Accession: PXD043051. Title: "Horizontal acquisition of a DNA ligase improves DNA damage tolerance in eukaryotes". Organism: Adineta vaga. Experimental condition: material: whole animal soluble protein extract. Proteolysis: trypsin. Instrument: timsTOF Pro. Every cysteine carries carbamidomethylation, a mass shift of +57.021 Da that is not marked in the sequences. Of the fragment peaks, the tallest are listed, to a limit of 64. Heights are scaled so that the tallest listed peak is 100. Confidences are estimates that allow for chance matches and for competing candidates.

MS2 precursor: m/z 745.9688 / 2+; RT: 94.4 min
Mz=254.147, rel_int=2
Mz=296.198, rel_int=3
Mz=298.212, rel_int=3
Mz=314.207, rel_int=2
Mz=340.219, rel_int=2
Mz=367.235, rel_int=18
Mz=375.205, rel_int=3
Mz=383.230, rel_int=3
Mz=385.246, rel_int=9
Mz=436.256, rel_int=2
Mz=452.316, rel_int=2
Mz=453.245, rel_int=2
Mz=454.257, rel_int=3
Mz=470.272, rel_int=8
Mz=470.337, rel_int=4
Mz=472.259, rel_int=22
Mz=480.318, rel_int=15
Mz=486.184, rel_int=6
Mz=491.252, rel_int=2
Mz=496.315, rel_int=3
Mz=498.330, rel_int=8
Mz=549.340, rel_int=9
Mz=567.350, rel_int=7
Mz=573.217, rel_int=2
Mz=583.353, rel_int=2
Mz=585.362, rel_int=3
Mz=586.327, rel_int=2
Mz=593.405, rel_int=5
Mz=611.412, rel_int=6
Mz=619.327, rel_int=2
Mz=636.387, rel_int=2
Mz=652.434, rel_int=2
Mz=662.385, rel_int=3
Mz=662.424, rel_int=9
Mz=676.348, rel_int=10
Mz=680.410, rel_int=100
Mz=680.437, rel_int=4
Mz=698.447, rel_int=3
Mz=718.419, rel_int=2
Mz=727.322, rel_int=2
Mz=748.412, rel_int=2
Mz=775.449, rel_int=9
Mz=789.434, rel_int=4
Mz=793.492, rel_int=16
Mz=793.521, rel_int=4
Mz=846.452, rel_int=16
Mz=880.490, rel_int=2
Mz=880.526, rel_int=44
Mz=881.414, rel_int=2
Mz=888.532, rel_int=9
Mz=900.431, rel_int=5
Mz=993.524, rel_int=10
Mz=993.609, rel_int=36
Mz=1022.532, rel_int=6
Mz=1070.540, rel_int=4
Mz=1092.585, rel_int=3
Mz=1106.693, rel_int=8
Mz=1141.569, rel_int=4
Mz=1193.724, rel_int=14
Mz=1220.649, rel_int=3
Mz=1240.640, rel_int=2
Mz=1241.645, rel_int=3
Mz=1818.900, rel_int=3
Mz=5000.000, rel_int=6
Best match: ALLSILSIPLPTPR [0.99]
PTMs: none; Formula: C70H123N17O18; Precursor error: -0.1 ppm; Matched intensity: 62%; Backbone bonds with an ion: 8 of 13; Order taken from the database: A1-L3, P11-R14
Peak assignments:
- 470.27: y4
- 583.35: y5
- 680.41: y6
- 793.49: y7
- 880.53: y8
- 993.61: y9
- 1106.69: y10
- 1193.72: y11
- 298.21: b3
- 385.25: b4
- 498.33: b5
- 611.41: b6
- 698.45: b7
- 453.25: y4-NH3
- 367.24: b4-H2O
- 480.32: b5-H2O
- 593.41: b6-H2O
- 680.44: b7-H2O
- 793.52: b8-H2O
- 470.34: a5
- 296.20: internal LLS-H2O
- 314.21: internal LLS
Another precursor seems to contribute: IITSPTDGDIGAVFGLGFPPMK (3+, m/z 745.06): y3 375.21, y4 472.26, y5 619.33, y6 676.35, y7 789.43, y8 846.45, b9 900.43, y9 993.52, b11 1070.54, y10 1092.59, b12 1141.57, y12 1220.65, b13 1240.64, y18 1818.90